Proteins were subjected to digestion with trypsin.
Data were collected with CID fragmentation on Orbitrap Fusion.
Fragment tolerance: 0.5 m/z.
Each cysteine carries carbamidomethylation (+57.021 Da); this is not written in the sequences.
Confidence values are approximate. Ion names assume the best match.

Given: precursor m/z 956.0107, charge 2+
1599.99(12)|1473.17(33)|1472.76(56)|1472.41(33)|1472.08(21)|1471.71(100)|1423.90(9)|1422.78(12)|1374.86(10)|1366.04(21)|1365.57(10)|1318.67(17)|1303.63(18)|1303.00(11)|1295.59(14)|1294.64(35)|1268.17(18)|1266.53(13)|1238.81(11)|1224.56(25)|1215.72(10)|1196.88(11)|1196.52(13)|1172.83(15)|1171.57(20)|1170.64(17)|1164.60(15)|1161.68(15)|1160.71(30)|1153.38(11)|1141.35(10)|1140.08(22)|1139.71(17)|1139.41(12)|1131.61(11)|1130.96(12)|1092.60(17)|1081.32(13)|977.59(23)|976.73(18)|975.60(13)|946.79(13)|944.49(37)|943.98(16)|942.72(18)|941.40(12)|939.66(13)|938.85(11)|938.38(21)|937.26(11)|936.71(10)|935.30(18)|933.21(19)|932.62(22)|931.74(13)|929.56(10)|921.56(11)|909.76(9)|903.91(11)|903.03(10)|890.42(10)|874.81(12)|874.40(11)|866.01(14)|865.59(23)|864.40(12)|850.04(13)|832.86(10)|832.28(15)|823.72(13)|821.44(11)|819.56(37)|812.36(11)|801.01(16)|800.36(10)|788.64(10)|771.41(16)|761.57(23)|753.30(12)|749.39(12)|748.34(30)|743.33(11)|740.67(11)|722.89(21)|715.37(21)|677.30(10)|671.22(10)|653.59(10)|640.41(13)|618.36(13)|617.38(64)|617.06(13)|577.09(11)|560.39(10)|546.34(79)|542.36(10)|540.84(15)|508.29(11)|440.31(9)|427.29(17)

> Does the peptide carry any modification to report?
Nope.

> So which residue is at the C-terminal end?
K (lysine).

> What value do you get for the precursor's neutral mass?
The m/z less the proton mass (1.00728), all multiplied by 2, is 1910.007 Da.

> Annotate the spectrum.
546.34 → y6
617.38 → y7
748.34 → y8
819.56 → y9
932.62 → y10
1160.71 → y12
1374.86 → y14
1471.71 → y15
1599.99 → y16
440.31 → b4
1092.60 → b10
1294.64 → b12
618.36 → y7 iso1
749.39 → y8 iso1
1161.68 → y12 iso1
1295.59 → b12 iso1

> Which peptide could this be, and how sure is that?
VIVQPDVDLLAMAPTGSGK (confidence 0.99)

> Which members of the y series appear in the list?
y6, y7, y8, y9, y10, y12, y14, y15 and y16.

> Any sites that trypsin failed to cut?
None.

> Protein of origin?
Uncharacterized protein (AB1Y20_006723, A0AB34J1H6), residues 782 to 800.